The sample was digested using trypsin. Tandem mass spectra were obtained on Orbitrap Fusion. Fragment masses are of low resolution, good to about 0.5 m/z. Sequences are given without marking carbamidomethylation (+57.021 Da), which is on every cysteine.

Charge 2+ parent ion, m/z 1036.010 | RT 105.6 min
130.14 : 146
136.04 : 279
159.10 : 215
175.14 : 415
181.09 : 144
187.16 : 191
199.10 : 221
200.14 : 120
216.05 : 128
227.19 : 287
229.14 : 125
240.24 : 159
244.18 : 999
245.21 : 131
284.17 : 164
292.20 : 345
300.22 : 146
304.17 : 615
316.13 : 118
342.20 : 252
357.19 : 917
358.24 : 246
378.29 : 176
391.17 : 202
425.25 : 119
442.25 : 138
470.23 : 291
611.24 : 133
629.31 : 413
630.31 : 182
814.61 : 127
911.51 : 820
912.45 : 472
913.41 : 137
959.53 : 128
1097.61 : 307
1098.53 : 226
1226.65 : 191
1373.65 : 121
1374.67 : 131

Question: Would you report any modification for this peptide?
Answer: None.

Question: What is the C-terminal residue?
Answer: It is arginine (R).

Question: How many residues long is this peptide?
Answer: 18 residues.

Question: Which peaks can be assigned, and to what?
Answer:
- 175.14: y1 +R
- 304.17: y2 +E
- 629.31: y5 +PLD
- 814.61: y7 +GQ
- 911.51: y8 +P
- 1097.61: y10 +GE
- 1226.65: y11 +E
- 1373.65: y12 +F
- 244.18: b2 +GW
- 357.19: b3 +L
- 470.23: b4 +L
- 611.24: y5-H2O
- 216.05: a2
- 442.25: a4
- 159.10: immonium W
- 358.24: b3 M+1
- 630.31: y5 M+1
- 912.45: y8 M+1
- 1098.53: y10 M+1

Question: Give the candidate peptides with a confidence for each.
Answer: GWLLIDFEGEPGQPLDER (99%)

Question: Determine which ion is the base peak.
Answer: m/z: 244.18 | Ion: b2 | Description: the first 2 residues (GW), charge 1+